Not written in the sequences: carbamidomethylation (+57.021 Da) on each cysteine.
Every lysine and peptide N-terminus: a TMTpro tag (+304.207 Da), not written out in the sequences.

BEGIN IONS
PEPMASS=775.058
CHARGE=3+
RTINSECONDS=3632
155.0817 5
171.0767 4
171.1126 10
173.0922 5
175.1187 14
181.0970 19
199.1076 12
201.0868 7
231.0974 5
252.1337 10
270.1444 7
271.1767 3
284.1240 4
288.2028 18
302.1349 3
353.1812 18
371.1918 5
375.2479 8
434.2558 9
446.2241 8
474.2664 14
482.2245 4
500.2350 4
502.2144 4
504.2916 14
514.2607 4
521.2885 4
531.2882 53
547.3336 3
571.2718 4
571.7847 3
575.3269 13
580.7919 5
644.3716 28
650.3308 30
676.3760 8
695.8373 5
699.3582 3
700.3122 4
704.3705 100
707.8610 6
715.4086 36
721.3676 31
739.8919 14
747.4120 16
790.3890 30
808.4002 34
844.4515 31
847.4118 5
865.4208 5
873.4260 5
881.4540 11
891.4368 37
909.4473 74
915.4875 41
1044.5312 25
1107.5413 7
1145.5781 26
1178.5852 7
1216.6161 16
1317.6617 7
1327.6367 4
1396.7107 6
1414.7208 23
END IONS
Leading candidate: ESEASTPTATEAEALGGELR [confident, 99%]
Modifications: only the fixed ones
Chemical formula: C90[13C]7H160N24[15N]2O39
Calculated monoisotopic mass: 2322.1512 Da
Protein: FERM domain-containing protein 5 (Frmd5, Q6P5H6)
Location: 461-480
Taxon: Mus musculus
Measured neutral mass: 2322.152 Da
Order taken from the database: G17-E18
Explained peaks: 175.1187 -> y(1), 288.2028 -> y(2), 474.2664 -> y(4), 531.2882 -> y(5), 644.3716 -> y(6), 715.4086 -> y(7), 844.4515 -> y(8), 915.4875 -> y(9), 1044.5312 -> y(10), 1145.5781 -> y(11), 1216.6161 -> y(12), 1317.6617 -> y(13), 1414.7208 -> y(14), 707.8610 -> y(14)(2+), 434.2558 -> b(1), 521.2885 -> b(2), 650.3308 -> b(3), 721.3676 -> b(4), 808.4002 -> b(5), 909.4473 -> b(6), 1107.5413 -> b(8), 1178.5852 -> b(9), 271.1767 -> y(2)-17, 514.2607 -> y(5)-17, 1396.7107 -> y(14)-18, 790.3890 -> b(5)-18, 891.4368 -> b(6)-18, 881.4540 -> a(6), 155.0817 -> internal TA-18, 171.1126 -> internal LG, 173.0922 -> internal TA, 181.0970 -> internal TP-18, 199.1076 -> internal TP, 201.0868 -> internal EA, 231.0974 -> internal TE, 252.1337 -> internal PTA-18, 270.1444 -> internal PTA, 284.1240 -> internal ATE-18, 302.1349 -> internal ATE, 371.1918 -> internal TPTA, 500.2350 -> internal PTATE, 571.2718 -> internal PTATEA

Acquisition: The material is from Mus musculus. The sample: extract: streptavidin-enriched biotinylated proteins; fraction: fraction 1. Protease: trypsin. Peptide fragmentation: HCD.